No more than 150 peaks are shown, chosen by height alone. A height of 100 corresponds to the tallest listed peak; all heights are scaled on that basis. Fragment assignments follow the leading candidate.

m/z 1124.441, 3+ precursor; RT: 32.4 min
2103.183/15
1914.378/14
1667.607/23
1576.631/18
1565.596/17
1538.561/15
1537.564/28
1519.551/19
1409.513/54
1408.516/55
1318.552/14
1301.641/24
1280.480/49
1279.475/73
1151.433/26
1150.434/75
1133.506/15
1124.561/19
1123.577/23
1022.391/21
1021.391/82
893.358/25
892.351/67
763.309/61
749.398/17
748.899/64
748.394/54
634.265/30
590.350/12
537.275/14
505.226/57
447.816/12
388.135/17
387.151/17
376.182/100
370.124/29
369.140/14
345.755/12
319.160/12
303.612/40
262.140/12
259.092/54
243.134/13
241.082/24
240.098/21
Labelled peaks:
262.14	y2
319.16	y3
376.18	y4
505.23	y5
634.27	y6
763.31	y7
892.35	y8
1021.39	y9
1150.43	y10
1279.48	y11
1408.52	y12
1537.56	y13
243.13	b2
1318.55	b12
1576.63	b14
1519.55	y13-H2O
241.08	int EE-H2O
259.09	int EE
369.14	int EEQ-H2O
370.12	int EEE-H2O
387.15	int EEQ
388.14	int EEE
893.36	y8 13C
1022.39	y9 13C
1151.43	y10 13C
1280.48	y11 13C
1409.51	y12 13C
1538.56	y13 13C
Best match: EITDGEEKTEGEEEQEEEEEEEEEEGGDK isolated at M+1 (prob. 90%)
Elemental formula: C132H200N32O71
Share of listed intensity explained: 73%
Bond coverage: 15 of 28
Protein: Protein canopy homolog 4 (CNPY4, Q8N129)
Position in protein: 205-233
Order not shown by the fragments: E1-I2, T3-E12, Q15-E16, D28-K29

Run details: The sample under study is from Homo sapiens. Sample details: strain: primary adipose-derived stem cells; medium: StemPro E8 serum- and albumin-free medium; time: 24 h preconditioning; method: nanoUPLC C18 reversed phase, Q Exactive Plus, positive mode, label-free. Digestion of the proteins employed trypsin. Fragmentation was done with HCD.